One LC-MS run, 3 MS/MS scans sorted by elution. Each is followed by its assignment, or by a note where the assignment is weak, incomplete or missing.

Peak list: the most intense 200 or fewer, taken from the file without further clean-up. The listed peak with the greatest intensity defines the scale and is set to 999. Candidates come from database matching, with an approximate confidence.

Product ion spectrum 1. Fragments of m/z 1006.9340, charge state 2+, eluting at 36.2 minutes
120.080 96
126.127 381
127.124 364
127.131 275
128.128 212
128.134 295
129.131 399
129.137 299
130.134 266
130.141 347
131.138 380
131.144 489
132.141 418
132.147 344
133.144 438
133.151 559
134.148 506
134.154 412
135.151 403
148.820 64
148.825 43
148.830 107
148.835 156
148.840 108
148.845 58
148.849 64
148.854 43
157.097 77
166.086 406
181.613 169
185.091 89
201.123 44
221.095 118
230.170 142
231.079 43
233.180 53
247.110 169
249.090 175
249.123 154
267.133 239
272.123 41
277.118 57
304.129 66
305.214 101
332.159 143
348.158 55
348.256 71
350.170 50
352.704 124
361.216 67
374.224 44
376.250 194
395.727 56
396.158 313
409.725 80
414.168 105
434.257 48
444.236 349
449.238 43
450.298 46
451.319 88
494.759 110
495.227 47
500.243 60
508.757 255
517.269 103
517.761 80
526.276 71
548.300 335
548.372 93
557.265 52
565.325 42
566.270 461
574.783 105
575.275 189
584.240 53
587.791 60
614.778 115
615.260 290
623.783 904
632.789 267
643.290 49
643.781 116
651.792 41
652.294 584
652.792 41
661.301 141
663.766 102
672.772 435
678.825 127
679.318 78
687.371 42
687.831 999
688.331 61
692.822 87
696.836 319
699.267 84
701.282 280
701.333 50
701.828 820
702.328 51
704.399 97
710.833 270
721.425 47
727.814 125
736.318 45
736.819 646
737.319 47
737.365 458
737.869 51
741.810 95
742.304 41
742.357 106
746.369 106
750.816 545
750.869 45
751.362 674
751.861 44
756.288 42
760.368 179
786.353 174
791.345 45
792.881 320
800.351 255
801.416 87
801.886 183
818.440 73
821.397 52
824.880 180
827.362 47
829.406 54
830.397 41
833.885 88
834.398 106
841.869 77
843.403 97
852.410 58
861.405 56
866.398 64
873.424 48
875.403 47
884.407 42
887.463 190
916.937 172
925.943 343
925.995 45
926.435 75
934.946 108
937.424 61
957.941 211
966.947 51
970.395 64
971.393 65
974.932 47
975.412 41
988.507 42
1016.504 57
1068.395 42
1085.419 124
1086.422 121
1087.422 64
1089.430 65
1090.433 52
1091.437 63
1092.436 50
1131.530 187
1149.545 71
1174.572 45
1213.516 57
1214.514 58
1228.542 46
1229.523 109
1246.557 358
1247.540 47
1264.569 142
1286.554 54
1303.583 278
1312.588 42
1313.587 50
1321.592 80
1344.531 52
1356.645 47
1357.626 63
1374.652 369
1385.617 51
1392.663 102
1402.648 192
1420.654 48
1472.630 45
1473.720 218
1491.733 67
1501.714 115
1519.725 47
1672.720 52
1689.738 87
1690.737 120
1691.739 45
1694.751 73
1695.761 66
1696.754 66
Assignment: (tmtpro)-AGDRNS(ph)EDDGVVM(ox)TF
Probability: 99%
Next best: none close
Molecular formula: C73[13C]7H127N20[15N]2O34PS
Calculated monoisotopic mass: 2011.8519 Da
Precursor mass error: +0.8 ppm
Share of listed intensity explained: 57%
Bond coverage: 11 of 14
Precursor neutral mass: 2011.853 Da
Annotation: y1 = 166.086 | y2 = 267.133 | y3 = 414.168 | b1 = 376.250 | b3 = 548.300 | b4 = 704.399 | b5 = 818.440 | b8++ = 615.260 | b9 = 1344.531 | b9++ = 672.772 | b10++ = 701.282 | b11++ = 750.816 | b12++ = 800.351 | y2-H2O = 249.123 | y3-CH4SO = 350.170 | y3-H2O = 396.158 | y4-CH4SO = 449.238 | y4-H2O = 495.227 | b4-NH3 = 687.371 | b5-NH3 = 801.416 | b6-H3PO4 = 887.463 | b7-H3PO4 = 1016.504 | b7-H3PO4++ = 508.757 | b8-H3PO4 = 1131.530 | b8-H3PO4++ = 566.270 | b9-H3PO4 = 1246.557 | b9-H3PO4++ = 623.783 | b9-H2O++ = 663.766 | b10-H3PO4 = 1303.583 | b10-H3PO4++ = 652.294 | b11-H3PO4 = 1402.648 | b11-H3PO4++ = 701.828 | b11-H2O++ = 741.810 | b12-H3PO4 = 1501.714 | b12-H3PO4++ = 751.362 | b12-H2O++ = 791.345 | b13-H3PO4++ = 824.880 | b14-H3PO4++ = 875.403 | a1 = 348.256 | p-H3PO4++ = 957.941 | p-CH4SO++ = 974.932 | int. GV = 157.097 | int. M(ox)T-CO = 221.095 | int. M(ox)T-H2O = 231.079 | int. VM(ox) = 247.110 | int. M(ox)T = 249.090 | int. DGV = 272.123 | int. VM(ox)T = 348.158 | F immonium = 120.080 | intact tag = 305.214 | tag reporter = 126.127 | tag reporter = 127.124 | tag reporter = 127.131 | tag reporter = 128.128 | tag reporter = 128.134 | tag reporter = 129.131 | tag reporter = 129.137 | tag reporter = 130.134 | tag reporter = 130.141 | tag reporter = 131.138 | tag reporter = 131.144 | tag reporter = 132.141 | tag reporter = 132.147 | tag reporter = 133.144 | tag reporter = 133.151 | tag reporter = 134.148 | tag reporter = 134.154 | tag reporter = 135.151 | b10-H3PO4++ isotope = 652.792 | b11-H3PO4++ isotope = 702.328 | b12-H3PO4++ isotope = 751.861

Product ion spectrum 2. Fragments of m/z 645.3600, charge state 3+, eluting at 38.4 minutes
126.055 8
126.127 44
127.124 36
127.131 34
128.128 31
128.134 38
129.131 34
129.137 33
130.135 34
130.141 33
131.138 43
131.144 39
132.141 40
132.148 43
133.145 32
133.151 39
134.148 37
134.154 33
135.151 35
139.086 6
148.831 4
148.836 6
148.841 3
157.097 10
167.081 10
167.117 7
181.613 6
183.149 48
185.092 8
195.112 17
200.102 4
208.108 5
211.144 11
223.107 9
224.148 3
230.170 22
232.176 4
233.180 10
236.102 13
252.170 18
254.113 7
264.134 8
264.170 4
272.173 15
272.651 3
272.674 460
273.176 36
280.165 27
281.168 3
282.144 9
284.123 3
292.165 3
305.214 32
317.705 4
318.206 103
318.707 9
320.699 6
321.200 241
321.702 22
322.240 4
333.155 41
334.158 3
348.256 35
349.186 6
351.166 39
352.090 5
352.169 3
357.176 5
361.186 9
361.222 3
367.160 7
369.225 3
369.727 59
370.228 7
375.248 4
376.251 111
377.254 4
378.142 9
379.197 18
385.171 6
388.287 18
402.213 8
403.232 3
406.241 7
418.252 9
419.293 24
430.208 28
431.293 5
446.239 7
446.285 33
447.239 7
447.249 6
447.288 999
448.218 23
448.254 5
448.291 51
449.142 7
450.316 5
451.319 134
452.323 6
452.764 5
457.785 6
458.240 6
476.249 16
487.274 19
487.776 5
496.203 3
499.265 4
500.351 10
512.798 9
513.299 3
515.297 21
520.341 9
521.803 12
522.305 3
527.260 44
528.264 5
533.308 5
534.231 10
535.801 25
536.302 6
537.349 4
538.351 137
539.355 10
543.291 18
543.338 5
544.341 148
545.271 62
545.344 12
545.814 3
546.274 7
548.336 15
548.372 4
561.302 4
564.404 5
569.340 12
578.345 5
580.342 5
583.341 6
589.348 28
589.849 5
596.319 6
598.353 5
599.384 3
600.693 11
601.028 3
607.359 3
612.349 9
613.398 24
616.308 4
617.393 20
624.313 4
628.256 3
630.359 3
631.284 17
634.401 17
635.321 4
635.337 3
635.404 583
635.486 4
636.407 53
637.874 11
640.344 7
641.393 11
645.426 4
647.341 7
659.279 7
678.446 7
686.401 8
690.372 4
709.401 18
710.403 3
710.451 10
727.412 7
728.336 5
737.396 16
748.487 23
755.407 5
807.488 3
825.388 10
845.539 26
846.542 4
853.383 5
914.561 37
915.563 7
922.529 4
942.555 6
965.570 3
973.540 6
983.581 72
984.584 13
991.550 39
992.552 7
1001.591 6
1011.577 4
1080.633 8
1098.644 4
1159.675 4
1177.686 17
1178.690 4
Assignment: (tmtpro)-AAPPPPSS(ph)PLPSK(tmtpro)
Probability: 80%
Next best: (tmtpro)-AAPPPPS(ph)SPLPSK(tmtpro) (confidence 20%)
Precursor neutral mass: 1933.058 Da
Annotation under the best match: y1 = 451.319 | y2 = 538.351 | y3 = 635.404 | y3++ = 318.206 | y4 = 748.487 | y5 = 845.539 | y9++ = 647.341 | b1 = 376.251 | b2 = 447.288 | b3 = 544.341 | b4 = 641.393 | b7 = 922.529 | y2-H2O = 520.341 | y3-H2O = 617.393 | y6-H3PO4 = 914.561 | y6-H3PO4++ = 457.785 | y7-H3PO4 = 1001.591 | y8-H3PO4 = 1098.644 | y9-H3PO4++ = 598.353 | b8-H3PO4 = 991.550 | a1 = 348.256 | a2 = 419.293 | a4 = 613.398 | int. PS-CO = 157.097 | int. PS-H2O = 167.081 | int. PP-CO = 167.117 | int. PL-CO = 183.149 | int. PS = 185.092 | int. PP = 195.112 | int. PL = 211.144 | int. PPS-H2O = 264.134 | int. PPS = 282.144 | int. PPP = 292.165 | int. PSS(ph) = 352.090 | int. S(ph)PL = 378.142 | int. PPPS = 379.197 | int. PPSS(ph) = 449.142 | int. PPPPS = 476.249 | int. PPSS(ph)PL = 659.279 | intact tag = 305.214 | tag reporter = 126.127 | tag reporter = 127.124 | tag reporter = 127.131 | tag reporter = 128.128 | tag reporter = 128.134 | tag reporter = 129.131 | tag reporter = 129.137 | tag reporter = 130.135 | tag reporter = 130.141 | tag reporter = 131.138 | tag reporter = 131.144 | tag reporter = 132.141 | tag reporter = 132.148 | tag reporter = 133.145 | tag reporter = 133.151 | tag reporter = 134.148 | tag reporter = 134.154 | tag reporter = 135.151 | y3++ isotope = 318.707 | b1 isotope = 377.254 | b2 isotope = 448.291 | y1 isotope = 452.323 | y2 isotope = 539.355 | b3 isotope = 545.344 | y3 isotope = 636.407 | y5 isotope = 846.542 | y6-H3PO4 isotope = 915.563 | b8-H3PO4 isotope = 992.552

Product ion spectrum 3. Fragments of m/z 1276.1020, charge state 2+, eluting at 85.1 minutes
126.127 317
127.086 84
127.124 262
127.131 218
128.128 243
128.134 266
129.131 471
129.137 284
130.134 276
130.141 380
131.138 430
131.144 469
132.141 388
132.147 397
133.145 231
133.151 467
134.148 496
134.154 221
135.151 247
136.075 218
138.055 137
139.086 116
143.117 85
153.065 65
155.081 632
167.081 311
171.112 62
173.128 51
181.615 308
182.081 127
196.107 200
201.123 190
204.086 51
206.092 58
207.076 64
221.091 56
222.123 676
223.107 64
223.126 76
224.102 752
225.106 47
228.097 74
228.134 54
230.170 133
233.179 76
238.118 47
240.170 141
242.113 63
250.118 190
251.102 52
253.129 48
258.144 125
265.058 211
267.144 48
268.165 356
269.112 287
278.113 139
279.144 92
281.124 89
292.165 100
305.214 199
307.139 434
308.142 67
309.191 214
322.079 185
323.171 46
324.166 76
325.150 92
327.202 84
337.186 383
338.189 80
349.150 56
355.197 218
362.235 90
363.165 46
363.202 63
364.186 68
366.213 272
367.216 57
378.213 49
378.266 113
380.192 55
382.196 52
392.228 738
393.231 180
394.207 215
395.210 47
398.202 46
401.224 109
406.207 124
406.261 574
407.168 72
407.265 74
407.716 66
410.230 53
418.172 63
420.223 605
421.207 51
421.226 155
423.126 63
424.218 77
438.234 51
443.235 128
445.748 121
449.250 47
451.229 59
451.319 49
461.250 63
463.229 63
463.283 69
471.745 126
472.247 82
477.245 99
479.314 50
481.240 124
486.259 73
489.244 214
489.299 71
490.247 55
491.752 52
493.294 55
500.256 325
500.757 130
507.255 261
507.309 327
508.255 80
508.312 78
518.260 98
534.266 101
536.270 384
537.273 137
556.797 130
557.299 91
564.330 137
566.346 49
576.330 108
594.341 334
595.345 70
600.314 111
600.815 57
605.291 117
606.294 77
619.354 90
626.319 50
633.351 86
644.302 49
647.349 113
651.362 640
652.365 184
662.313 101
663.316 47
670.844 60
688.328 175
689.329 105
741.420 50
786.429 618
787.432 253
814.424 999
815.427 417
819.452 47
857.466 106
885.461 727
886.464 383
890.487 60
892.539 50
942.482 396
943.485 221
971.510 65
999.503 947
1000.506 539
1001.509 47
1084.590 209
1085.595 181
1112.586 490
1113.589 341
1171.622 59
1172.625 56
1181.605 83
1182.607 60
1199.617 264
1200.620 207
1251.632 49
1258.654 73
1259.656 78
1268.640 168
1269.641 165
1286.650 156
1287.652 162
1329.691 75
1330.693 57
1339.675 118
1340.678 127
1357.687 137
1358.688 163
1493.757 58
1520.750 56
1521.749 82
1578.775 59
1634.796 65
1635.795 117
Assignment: (tmtpro)-TTSGYAGGLSSAYGGLTS(ph)PGLSY
Probability: 95%
Next best: (tmtpro)-TTSGYAGGLSSAYGGLT(ph)SPGLSY (confidence 5%)
Molecular formula: C103[13C]7H169N24[15N]2O41P
Calculated monoisotopic mass: 2550.1852 Da
Precursor mass error: +1.7 ppm
Share of listed intensity explained: 60%
Bond coverage: 18 of 22
Precursor neutral mass: 2550.189 Da
Annotation under the best match: y1 = 182.081 | y2 = 269.112 | y3 = 382.196 | y5 = 536.270 | b1 = 406.261 | b2 = 507.309 | b3 = 594.341 | b4 = 651.362 | b5 = 814.424 | b6 = 885.461 | b7 = 942.482 | b8 = 999.503 | b9 = 1112.586 | b10 = 1199.617 | b11 = 1286.650 | b12 = 1357.687 | b13 = 1520.750 | b15 = 1634.796 | y2-H2O = 251.102 | y3-H2O = 364.186 | y4-H2O = 421.207 | y5-H2O = 518.260 | y6-H3PO4 = 605.291 | b2-H2O = 489.299 | b3-H2O = 576.330 | b4-H2O = 633.351 | b10-H2O = 1181.605 | b11-H2O = 1268.640 | b12-H2O = 1339.675 | a1 = 378.266 | a2 = 479.314 | a3 = 566.346 | a5 = 786.429 | a6 = 857.466 | a8 = 971.510 | a9 = 1084.590 | a10 = 1171.622 | a11 = 1258.654 | a12 = 1329.691 | int. GGL = 228.134 | int. GLS = 258.144 | int. PGL = 268.165 | int. YGG = 278.113 | int. S(ph)PG = 322.079 | int. GYAG = 349.150 | int. PGLS = 355.197 | int. TS(ph)PG = 423.126 | Y immonium = 136.075 | intact tag = 305.214 | tag reporter = 126.127 | tag reporter = 127.124 | tag reporter = 127.131 | tag reporter = 128.128 | tag reporter = 128.134 | tag reporter = 129.131 | tag reporter = 129.137 | tag reporter = 130.134 | tag reporter = 130.141 | tag reporter = 131.138 | tag reporter = 131.144 | tag reporter = 132.141 | tag reporter = 132.147 | tag reporter = 133.145 | tag reporter = 133.151 | tag reporter = 134.148 | tag reporter = 134.154 | tag reporter = 135.151 | b1 isotope = 407.265 | b2 isotope = 508.312 | y5 isotope = 537.273 | b3 isotope = 595.345 | y6-H3PO4 isotope = 606.294 | b4 isotope = 652.365 | a5 isotope = 787.432 | b5 isotope = 815.427 | b6 isotope = 886.464 | b7 isotope = 943.485 | b8 isotope = 1000.506 | b8 2nd isotope = 1001.509 | a9 isotope = 1085.595 | b9 isotope = 1113.589 | a10 isotope = 1172.625 | b10-H2O isotope = 1182.607 | b10 isotope = 1200.620 | a11 isotope = 1259.656 | b11-H2O isotope = 1269.641 | b11 isotope = 1287.652 | a12 isotope = 1330.693 | b12-H2O isotope = 1340.678 | b12 isotope = 1358.688 | b13 isotope = 1521.749 | b15 isotope = 1635.795

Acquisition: Source species: Homo sapiens. Sample conditions: strain: RPE1; material: cells; tmt mix: wild type and Cdh1 mutant, barasertib and untreated. Enzymatic digestion was performed using trypsin. The fragmentation method was HCD, and the measurements were made on Orbitrap Eclipse.